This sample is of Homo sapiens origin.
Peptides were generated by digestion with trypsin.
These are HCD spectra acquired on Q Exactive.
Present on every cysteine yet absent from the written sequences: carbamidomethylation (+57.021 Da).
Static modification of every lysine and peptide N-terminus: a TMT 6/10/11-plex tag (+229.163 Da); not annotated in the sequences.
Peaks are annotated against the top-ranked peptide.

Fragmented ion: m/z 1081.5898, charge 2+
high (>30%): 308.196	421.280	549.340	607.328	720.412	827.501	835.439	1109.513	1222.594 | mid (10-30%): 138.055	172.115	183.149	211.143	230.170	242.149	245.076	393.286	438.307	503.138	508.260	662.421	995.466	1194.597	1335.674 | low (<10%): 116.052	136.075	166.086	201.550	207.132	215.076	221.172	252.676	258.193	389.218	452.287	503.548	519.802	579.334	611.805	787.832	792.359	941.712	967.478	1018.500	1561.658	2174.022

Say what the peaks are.
166.086	y1
827.501	y7
508.260	b2
607.328	b3
720.412	b4
835.439	b5
995.466	b6
1109.513	b7
1222.594	b8
1335.674	b9
389.218	y3-H2O
579.334	a3
967.478	a6
1194.597	a8
183.149	int(LP-CO)
211.143	int(LP)
242.149	int(LQ)
308.196	int(LPP)
421.280	int(ILPP)
452.287	int(PLLQ)
549.340	int(PPLLQ)
662.421	int(PPLLQL)
136.075	immonium Y
230.170	tag ion

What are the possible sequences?
DYVLDCNILPPLLQLF, probability 0.99

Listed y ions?
y1 and y7.

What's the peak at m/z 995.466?
At m/z 995.466: b6, corresponding to the first 6 residues (DYVLDC), charge 1+.

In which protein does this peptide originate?
Importin subunit alpha-5 (KPNA1, P52294), residues 205 to 220.

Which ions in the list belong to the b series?
b2, b3, b4, b5, b6, b7, b8 and b9.